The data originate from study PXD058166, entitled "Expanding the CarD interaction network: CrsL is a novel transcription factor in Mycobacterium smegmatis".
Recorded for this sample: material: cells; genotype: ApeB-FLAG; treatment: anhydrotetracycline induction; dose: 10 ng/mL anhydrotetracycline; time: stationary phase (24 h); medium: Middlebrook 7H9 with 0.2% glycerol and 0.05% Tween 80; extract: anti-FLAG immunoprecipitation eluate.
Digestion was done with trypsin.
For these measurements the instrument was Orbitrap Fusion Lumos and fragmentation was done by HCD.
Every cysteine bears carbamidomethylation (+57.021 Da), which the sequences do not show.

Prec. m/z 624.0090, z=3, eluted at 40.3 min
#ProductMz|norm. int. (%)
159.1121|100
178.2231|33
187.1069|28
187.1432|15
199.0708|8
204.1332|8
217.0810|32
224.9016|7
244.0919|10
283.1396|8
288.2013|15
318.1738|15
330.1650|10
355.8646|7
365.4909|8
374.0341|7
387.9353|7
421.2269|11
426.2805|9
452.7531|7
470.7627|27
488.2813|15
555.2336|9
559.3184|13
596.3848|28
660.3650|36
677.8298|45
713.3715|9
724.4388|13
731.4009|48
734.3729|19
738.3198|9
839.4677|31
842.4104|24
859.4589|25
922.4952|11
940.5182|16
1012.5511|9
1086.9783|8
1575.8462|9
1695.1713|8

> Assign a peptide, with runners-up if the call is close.
1. RGVLGIGADTAQATAAELR | 0.99

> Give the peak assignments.
731.40 y7, 660.37 y6, 839.47 b9, 596.38 b6, 470.76 b10^2, 859.46 y8, 940.52 b10, 288.20 y2, 488.28 y4, 724.44 b8, 559.32 y5, 421.23 y8-18^2, 244.09 int. GAD, 426.28 b4